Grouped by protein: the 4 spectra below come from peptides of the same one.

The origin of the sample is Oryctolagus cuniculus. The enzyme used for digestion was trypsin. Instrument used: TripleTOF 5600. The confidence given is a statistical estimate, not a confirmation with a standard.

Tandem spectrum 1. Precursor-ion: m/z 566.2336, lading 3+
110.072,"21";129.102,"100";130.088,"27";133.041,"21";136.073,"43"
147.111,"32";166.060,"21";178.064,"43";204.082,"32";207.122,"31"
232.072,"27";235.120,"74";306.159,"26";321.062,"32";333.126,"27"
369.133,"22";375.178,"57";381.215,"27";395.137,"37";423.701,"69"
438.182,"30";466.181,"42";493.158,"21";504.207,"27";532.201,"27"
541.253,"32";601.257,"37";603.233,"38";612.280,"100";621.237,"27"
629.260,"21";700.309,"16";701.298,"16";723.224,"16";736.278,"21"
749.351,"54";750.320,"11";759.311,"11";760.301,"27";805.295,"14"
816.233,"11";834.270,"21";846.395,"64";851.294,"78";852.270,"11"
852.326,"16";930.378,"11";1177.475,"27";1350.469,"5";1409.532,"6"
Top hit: KC(+57.02)C(+57.02)ATDDPHAC(+57.02)YAK [99%]
Marked peaks: imm H = 110.072, y1-H2O = 129.102, y1-NH3 = 130.088, imm Y = 136.073, y1 = 147.111, internal PH-CO = 207.122, internal PH = 235.120, internal PHA = 306.159, internal C(+57.02)AT = 333.126, internal HAC(+57.02) = 369.133, y6^2+ = 375.178, y3 = 381.215, internal AC(+57.02)Y = 395.137, y7^2+ = 423.701, internal C(+57.02)C(+57.02)AT = 493.158, internal HAC(+57.02)Y = 532.201, y4 = 541.253, b5-H2O = 603.233, y5 = 612.280, b5 = 621.237, b6 = 736.278, y6 = 749.351, b7-NH3 = 834.270, y7 = 846.395, b7 = 851.294, y10 = 1177.475

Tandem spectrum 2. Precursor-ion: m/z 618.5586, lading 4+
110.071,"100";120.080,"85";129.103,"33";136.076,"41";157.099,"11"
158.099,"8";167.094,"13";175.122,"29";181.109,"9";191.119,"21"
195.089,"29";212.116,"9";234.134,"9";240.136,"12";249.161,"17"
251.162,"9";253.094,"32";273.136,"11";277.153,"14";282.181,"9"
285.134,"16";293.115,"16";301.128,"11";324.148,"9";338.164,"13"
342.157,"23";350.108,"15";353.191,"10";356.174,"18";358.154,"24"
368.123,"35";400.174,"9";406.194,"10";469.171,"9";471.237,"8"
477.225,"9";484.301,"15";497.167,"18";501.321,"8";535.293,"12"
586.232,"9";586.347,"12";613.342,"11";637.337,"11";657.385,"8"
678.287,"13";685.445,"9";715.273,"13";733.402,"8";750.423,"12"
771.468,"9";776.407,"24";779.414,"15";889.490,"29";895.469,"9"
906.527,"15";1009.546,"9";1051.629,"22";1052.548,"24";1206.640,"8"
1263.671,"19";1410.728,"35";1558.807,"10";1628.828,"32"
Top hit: AFHDDEKAFFGHYLYEVARR [90%]
Marked peaks: imm H = 110.071, imm F = 120.080, imm Y = 136.076, internal GH-CO = 167.094, y1 = 175.122, a2 = 191.119, internal GH = 195.089, y4^2+ = 251.162, internal HD = 253.094, internal FH = 285.134, internal YE = 293.115, b3-H2O = 338.164, internal FGH = 342.157, b3 = 356.174, internal GHY = 358.154, internal HDD = 368.123, internal GHYL = 471.237, y4-NH3 = 484.301, internal HDDE = 497.167, y4 = 501.321, y8^2+ = 535.293, b5 = 586.232, y5-NH3 = 613.342, b6 = 715.273, y6-NH3 = 776.407, y12^2+ = 779.414, y7-NH3 = 889.490, y7 = 906.527, y8-NH3 = 1052.548, y9 = 1206.640, y10 = 1263.671, y11 = 1410.728, y13 = 1628.828

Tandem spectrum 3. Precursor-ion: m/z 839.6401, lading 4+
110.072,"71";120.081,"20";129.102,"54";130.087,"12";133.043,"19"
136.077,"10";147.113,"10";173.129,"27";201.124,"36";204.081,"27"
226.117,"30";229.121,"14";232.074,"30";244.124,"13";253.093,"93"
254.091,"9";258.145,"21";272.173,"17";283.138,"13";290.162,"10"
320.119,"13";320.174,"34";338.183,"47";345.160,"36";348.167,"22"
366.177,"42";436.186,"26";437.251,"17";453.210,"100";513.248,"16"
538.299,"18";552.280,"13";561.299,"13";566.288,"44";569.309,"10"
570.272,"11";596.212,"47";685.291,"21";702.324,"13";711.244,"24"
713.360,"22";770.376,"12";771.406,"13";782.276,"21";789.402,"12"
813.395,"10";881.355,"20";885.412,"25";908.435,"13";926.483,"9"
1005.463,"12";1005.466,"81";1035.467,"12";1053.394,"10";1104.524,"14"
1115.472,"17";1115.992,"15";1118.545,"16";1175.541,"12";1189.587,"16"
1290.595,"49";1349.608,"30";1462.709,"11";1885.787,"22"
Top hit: SLHDIFGDKIC(+57.02)ALPSLRDTYGDVADC(+57.02)C(+57.02)EK [99%]
Marked peaks: imm H = 110.072, imm F = 120.081, y1-H2O = 129.102, y1-NH3 = 130.087, imm C(cam) = 133.043, imm Y = 136.077, y1 = 147.113, a2 = 173.129, b2 = 201.124, internal C(+57.02)A-CO = 204.081, internal C(+57.02)A = 232.074, internal HD = 253.093, y2-H2O = 258.145, b3-H2O = 320.174, b3 = 338.183, internal IC(+57.02)A = 345.160, internal LHD = 366.177, y3 = 436.186, b4 = 453.210, internal HDIF = 513.248, a5 = 538.299, b15^3+ = 552.280, b5 = 566.288, y4 = 596.212, y5 = 711.244, b6 = 713.360, b7 = 770.376, y6 = 782.276, y7 = 881.355, b8 = 885.412, y18^2+ = 1035.467, y9 = 1053.394, y19^2+ = 1115.472, y16 = 1885.787

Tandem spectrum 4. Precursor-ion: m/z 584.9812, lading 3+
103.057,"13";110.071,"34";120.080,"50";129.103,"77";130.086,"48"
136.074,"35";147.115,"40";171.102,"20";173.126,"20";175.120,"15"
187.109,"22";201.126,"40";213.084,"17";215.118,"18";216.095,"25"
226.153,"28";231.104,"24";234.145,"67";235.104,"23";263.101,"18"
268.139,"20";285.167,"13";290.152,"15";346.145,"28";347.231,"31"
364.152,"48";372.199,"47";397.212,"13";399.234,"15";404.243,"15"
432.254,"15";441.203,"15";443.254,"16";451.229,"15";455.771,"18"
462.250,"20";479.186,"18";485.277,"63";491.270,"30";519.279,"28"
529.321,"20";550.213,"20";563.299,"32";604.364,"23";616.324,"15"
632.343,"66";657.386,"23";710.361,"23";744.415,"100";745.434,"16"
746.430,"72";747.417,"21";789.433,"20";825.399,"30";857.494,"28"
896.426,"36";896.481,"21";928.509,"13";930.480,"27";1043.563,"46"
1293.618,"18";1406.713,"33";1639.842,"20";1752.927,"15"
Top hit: LSQRFPKADFTDISK [99%]
Marked peaks: imm F = 120.080, y1-H2O = 129.103, y1-NH3 = 130.086, y1 = 147.115, a2 = 173.126, b2 = 201.126, y2 = 234.145, y3 = 347.231, internal DFT = 364.152, internal SQR = 372.199, b8-H2O^2+ = 455.771, y4 = 462.250, b4 = 485.277, internal RFPK = 529.321, y5 = 563.299, b5 = 632.343, y6 = 710.361, y7 = 825.399, b7 = 857.494, y8 = 896.426, b9 = 1043.563, b12 = 1406.713, y14 = 1639.842, precursor = 1752.927

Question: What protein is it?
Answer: Albumin (ALB, P49065).

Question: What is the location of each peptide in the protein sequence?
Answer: SLHDIFGDKICALPSLRDTYGDVADCCEK (89-117), AFHDDEKAFFGHYLYEVARR (150-169), LSQRFPKADFTDISK (243-257), KCCATDDPHACYAK (383-396).

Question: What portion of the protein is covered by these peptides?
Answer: A total of 78 of 608 residues (13%).